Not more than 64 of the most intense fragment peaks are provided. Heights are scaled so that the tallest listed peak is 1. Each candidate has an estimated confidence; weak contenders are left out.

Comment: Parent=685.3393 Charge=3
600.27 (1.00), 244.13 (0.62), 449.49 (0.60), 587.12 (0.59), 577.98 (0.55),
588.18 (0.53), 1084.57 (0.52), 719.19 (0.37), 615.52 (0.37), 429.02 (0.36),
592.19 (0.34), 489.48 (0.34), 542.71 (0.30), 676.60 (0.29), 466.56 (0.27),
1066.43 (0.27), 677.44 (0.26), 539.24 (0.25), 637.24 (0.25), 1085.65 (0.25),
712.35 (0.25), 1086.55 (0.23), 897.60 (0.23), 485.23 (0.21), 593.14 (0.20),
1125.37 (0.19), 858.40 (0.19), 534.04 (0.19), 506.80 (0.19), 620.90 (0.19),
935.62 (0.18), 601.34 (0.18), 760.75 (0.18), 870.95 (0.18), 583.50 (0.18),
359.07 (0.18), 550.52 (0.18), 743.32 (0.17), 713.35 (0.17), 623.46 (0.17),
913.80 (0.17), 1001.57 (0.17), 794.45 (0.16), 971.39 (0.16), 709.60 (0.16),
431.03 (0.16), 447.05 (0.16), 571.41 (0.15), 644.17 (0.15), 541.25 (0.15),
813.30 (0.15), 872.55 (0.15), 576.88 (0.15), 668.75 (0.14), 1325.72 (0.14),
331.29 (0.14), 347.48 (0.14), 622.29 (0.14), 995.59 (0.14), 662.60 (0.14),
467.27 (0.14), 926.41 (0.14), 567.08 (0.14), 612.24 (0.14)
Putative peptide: QEGPATQVDSAVGTLPATSPQ (confidence 90%)
Modifications: none
Molecular formula: C86H140N24O34
Calculated mass: 2052.9964 Da
Error: -0.1 ppm
Bonds covered: 8 of 20
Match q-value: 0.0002
Protein match: Isoform 6 of Treacle protein (TCOF1, Q13428-6)
Position in protein: 1055-1075
Protein's organism: Homo sapiens
Specificity: one end was not made by the enzyme
Stretches of unproven order: Q1-Q7, V8-D9, S10-A11, T14-L15, P16-T18, P20-Q21
Peaks accounted for:
244.13	y2
331.29	y3
485.23	y5-18
542.71	b11^2+
592.19	b12^2+
600.27	y6
601.34	y6 iso1
620.90	b13^2+
712.35	b7
719.19	b15-18^2+
794.45	b8-17
926.41	b9
1084.57	b11
1085.65	b11 iso1

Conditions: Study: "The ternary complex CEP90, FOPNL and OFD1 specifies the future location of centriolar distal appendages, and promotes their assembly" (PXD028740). Derived from Homo sapiens. Experimental condition: strain: HEK293 Flp-In T-REx; material: centrosome-nucleus complexes; extract: streptavidin pull-down (BioID). Digestion of the proteins employed trypsin. How were the spectra acquired? On Orbitrap Fusion, using CID. Fragments were measured at unit resolution, so match them within 0.5 m/z.